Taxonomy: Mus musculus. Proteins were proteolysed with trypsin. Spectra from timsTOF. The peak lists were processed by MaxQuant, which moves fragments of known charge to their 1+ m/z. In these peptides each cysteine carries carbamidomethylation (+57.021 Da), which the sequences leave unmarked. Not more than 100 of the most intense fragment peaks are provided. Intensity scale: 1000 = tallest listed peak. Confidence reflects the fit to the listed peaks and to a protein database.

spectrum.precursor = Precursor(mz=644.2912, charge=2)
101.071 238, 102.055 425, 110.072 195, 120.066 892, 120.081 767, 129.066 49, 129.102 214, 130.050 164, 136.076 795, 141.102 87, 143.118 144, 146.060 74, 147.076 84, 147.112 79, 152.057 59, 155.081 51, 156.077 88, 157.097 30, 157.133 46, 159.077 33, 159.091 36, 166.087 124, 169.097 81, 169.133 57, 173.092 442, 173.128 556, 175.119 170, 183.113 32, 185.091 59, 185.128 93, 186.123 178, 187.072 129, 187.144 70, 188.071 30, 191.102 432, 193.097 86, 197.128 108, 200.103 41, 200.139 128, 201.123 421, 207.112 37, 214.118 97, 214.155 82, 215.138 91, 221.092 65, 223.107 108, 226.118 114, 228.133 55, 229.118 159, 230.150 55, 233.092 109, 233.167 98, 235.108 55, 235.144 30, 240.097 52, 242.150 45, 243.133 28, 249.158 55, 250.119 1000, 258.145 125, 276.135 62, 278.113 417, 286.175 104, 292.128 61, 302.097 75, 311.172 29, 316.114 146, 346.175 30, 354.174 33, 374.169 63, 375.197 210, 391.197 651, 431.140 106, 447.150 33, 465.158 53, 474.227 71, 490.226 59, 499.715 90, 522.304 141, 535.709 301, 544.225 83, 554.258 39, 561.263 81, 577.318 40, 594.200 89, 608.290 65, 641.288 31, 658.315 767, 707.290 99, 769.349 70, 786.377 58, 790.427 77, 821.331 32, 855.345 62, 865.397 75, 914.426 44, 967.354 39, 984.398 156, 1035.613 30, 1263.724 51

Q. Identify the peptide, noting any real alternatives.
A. NYLYDGEEIAT 99%

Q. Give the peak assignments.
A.
mz,ion
250.119,a2
120.066,y1
136.076,imm. Y
391.197,b3
173.092,y2-H2O
191.102,y2
102.055,y1-H2O
278.113,b2
984.398,b8
316.114,int GEE
431.140,int DGEE
286.175,y3-H2O
302.097,int DGE
374.169,b3-NH3
855.345,b7
465.158,int YDGE
554.258,b4
967.354,b8-NH3

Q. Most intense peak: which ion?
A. Assignment for m/z 250.119: a2, i.e. the first 2 residues (NY), charge 1+, minus CO.

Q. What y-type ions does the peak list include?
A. y1 and y2.